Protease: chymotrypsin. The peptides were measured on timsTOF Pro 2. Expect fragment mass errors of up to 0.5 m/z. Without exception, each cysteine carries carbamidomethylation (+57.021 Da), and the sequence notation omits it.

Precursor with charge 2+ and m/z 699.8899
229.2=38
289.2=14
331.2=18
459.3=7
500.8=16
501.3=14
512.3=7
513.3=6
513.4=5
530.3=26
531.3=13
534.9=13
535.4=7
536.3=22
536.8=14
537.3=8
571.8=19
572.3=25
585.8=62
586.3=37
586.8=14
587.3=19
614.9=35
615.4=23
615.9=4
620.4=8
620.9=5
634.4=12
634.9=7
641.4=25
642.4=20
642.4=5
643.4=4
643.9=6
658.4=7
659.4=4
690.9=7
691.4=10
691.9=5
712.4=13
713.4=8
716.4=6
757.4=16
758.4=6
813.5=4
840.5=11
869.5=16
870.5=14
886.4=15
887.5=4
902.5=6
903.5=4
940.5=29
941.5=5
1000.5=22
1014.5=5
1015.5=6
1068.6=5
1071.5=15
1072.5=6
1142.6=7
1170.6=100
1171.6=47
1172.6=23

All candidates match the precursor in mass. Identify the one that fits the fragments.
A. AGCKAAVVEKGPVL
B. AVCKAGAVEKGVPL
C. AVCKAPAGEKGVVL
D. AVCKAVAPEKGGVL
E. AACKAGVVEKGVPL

Option B: AVCKAGAVEKGVPL. The counts of b and y ions that match are 11 for A, 21 for B, 10 for C, 9 for D and 13 for E.

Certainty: near certain
Fragment annotation: 1170.6 is b12 | 585.8 is b12²⁺ | 1171.6 is b12+i | 229.2 is y2 | 614.9 is y12²⁺ | 940.5 is y10 | 530.3 is b5 | 641.4 is b7-NH3 | 536.3 is b11²⁺ | 642.4 is y6 | 587.3 is b6 | 331.2 is b3 | 757.4 is b8 | 869.5 is y9 | 886.4 is b9 | 1071.5 is b11 | 534.9 is y11²⁺ | 634.4 is b13²⁺ | 690.9 is parent-H2O²⁺ | 1142.6 is a12 | 459.3 is b4 | 658.4 is b7 | 512.3 is b5-H2O | 758.4 is b8+i | 1072.5 is b11+i | 941.5 is y10+i | 1068.6 is y11 | 1014.5 is b10 | 887.5 is b9+i